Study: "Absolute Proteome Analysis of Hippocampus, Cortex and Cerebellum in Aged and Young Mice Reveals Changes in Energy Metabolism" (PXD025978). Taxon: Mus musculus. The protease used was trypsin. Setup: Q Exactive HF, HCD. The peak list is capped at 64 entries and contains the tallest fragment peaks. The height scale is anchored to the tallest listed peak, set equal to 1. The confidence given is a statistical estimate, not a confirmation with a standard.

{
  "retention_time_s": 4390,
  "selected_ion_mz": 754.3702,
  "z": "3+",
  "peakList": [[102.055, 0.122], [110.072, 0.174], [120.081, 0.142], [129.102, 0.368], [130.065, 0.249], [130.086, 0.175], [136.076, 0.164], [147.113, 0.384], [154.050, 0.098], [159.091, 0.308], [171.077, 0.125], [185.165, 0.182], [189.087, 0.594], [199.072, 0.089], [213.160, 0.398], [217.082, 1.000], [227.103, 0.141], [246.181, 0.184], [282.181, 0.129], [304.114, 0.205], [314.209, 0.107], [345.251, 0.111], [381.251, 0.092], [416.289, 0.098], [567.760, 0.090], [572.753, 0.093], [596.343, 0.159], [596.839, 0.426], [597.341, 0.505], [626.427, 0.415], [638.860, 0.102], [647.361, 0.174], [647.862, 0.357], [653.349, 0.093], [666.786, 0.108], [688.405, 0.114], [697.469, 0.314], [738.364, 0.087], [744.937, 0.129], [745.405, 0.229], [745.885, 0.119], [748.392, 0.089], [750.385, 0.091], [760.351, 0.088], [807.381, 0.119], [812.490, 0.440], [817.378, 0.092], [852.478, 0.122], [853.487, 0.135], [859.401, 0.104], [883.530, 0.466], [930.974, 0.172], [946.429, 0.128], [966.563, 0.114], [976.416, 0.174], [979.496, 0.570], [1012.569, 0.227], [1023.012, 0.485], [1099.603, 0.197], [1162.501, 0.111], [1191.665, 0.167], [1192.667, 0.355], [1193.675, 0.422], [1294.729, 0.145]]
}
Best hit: SESPSTRCQWSEADAPLAVVK
Chance of being right: 99%
Precursor error: +4.1 ppm | Share of listed intensity explained: 53% | Precursor neutral mass: 2260.089 Da | Stretches of unproven order: S1-E2, S5-Q9, P16-L17
Marked peaks: 102.06 (imm E) | 129.10 (y1-H2O) | 130.09 (y1-NH3) | 147.11 (y1) | 159.09 (imm W) | 189.09 (a2) | 199.07 (b2-H2O) | 217.08 (b2) | 246.18 (y2) | 282.18 (APL internal) | 304.11 (b3) | 345.25 (y3) | 381.25 (PLAV internal) | 416.29 (y4) | 572.75 (b10-H2O 2+) | 626.43 (y6) | 697.47 (y7) | 812.49 (y8) | 883.53 (y9) | 930.97 (y17 2+) | 976.42 (b9) | 979.50 (y18 2+) | 1012.57 (y10) | 1023.01 (y19 2+) | 1099.60 (y11) | 1162.50 (b10)